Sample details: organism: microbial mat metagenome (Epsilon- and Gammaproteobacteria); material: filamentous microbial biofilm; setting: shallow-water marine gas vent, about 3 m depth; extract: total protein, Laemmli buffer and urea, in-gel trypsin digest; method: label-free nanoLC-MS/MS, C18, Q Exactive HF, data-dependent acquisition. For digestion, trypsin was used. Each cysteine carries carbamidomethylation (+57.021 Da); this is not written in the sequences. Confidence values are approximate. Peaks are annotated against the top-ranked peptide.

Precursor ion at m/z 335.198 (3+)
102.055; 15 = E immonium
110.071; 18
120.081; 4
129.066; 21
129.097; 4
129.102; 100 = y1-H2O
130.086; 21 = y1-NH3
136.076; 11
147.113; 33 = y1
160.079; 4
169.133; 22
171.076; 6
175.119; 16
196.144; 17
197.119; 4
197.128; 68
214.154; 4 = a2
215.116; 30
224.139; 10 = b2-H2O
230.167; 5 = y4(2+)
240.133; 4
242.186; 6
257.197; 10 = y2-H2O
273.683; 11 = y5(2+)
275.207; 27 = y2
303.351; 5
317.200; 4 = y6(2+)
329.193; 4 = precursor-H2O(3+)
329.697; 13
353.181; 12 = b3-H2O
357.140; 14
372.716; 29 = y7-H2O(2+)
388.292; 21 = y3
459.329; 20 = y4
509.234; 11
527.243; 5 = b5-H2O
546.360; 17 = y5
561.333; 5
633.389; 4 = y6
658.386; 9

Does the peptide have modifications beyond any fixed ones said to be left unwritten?
Modifications to report: none.

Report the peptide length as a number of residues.
It has 9 residues.

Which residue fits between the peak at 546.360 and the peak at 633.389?
The step is 87.029; serine (S) has residue mass 87.032 and matches it.

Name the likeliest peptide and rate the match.
QIESSAIKK
P(correct): 99%